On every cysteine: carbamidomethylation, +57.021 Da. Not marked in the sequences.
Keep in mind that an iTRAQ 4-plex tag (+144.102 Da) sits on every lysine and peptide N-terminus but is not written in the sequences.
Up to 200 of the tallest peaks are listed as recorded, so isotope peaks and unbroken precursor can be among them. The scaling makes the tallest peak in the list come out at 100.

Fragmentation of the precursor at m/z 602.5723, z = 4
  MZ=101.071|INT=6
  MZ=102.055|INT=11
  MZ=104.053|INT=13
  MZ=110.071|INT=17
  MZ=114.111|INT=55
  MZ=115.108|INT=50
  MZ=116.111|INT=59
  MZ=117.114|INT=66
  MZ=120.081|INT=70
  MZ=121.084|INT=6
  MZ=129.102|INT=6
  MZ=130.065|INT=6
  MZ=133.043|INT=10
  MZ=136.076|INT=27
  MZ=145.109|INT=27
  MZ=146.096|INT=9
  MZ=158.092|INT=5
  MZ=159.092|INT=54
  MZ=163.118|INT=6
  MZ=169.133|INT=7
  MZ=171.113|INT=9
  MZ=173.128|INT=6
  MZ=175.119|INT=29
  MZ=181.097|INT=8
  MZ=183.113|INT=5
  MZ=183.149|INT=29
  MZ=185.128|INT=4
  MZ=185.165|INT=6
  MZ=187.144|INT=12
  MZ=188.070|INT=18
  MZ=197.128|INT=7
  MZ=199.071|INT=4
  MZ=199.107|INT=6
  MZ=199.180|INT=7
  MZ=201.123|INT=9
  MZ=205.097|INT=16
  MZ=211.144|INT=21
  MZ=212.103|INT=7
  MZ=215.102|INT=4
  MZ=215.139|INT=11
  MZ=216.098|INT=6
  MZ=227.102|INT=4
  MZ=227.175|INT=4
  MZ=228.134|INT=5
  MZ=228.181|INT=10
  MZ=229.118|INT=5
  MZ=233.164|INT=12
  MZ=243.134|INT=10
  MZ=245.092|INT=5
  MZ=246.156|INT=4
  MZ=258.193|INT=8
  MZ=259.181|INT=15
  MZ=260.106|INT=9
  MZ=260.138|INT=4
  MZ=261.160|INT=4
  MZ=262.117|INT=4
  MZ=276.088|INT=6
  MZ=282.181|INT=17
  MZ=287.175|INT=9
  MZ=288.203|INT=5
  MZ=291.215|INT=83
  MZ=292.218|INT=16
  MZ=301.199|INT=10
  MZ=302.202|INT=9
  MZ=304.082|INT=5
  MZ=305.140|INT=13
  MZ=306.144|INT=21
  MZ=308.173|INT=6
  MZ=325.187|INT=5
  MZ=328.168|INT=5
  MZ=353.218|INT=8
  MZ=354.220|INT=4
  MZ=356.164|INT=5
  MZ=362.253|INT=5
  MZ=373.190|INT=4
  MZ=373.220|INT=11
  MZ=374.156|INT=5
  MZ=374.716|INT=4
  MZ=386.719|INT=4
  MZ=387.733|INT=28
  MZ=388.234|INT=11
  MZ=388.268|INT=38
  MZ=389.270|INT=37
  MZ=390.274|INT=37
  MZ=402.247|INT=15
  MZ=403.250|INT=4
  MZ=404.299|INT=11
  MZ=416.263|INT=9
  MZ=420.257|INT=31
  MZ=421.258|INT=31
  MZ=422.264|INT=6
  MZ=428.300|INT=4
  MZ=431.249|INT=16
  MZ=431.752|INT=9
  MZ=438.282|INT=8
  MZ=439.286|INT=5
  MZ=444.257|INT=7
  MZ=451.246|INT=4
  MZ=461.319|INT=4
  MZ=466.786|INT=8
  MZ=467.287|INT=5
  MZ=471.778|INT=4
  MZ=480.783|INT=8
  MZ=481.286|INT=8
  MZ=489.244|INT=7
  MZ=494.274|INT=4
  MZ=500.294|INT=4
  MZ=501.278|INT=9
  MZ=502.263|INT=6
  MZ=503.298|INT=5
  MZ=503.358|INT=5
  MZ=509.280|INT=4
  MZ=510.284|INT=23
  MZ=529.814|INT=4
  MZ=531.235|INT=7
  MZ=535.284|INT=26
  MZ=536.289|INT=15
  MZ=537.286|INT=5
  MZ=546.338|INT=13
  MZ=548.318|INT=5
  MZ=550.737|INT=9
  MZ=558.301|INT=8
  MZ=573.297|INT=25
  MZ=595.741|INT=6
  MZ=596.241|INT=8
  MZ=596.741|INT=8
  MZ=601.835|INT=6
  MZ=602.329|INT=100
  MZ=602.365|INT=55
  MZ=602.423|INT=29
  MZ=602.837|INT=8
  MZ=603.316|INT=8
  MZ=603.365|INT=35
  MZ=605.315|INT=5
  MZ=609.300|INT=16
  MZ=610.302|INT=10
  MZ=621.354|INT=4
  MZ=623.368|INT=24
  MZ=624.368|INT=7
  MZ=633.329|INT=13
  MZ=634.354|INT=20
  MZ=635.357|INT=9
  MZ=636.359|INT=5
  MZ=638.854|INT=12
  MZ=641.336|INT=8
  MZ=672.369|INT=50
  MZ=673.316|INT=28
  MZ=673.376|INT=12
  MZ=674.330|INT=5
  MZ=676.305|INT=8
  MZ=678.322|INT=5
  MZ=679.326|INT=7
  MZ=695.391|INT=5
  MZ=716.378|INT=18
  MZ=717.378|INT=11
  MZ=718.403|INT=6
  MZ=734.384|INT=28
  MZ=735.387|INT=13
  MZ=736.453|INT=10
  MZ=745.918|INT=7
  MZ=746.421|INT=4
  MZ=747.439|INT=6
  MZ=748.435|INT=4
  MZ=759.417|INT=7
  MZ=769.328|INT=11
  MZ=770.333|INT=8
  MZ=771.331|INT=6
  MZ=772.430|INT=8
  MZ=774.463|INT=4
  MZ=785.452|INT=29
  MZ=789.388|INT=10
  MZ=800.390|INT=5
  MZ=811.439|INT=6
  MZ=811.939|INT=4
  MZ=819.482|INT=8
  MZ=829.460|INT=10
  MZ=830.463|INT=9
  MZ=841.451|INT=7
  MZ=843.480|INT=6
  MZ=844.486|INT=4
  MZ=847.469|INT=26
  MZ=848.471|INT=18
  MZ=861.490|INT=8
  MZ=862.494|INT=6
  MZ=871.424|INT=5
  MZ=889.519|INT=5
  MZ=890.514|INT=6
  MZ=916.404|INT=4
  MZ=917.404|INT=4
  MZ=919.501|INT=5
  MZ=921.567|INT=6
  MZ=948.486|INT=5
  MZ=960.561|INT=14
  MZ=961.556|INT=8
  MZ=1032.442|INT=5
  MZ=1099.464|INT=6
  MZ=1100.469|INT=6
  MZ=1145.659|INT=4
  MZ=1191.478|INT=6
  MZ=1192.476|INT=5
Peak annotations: y1 = 175.12 | y2 = 288.20 | y4 = 548.32 | y6 = 921.57 | y7++ = 529.81 | y8 = 1145.66 | y9++ = 638.85 | y10++ = 695.39 | y11++ = 745.92 | y12++ = 811.44 | b1 = 260.14 | b2 = 373.22 | b3 = 444.26 | b4 = 558.30 | y1-NH3 = 158.09 | y5-NH3++ = 402.25 | a3 = 416.26 | immonium M = 104.05 | immonium H = 110.07 | immonium Y = 136.08 | intact tag = 145.11 | tag reporter = 114.11 | tag reporter = 115.11 | tag reporter = 116.11 | tag reporter = 117.11 | y11++ isotope = 746.42 | y12++ isotope = 811.94
Best hit: DLANDIMTLMSHTKPYIR
Certainty: 0.90
Chemical formula: C100[13C]6H175N27[15N]2O30S2
Mass error: -1.7 ppm
Share of listed intensity explained: 18%
Cleavages seen: 14 of 17
From protein: AP-3 complex subunit delta-1 (Ap3d1, O54774)
Order not fixed by the main ion series: D5-I6, T13-K14, P15-Y16

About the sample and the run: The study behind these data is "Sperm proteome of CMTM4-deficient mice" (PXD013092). The analysed material came from Mus musculus. The sample: material: sperm; itraq mix: Cmtm4 knockout and wild type. The proteins had been digested by trypsin. The experiment used Q Exactive as its mass spectrometer.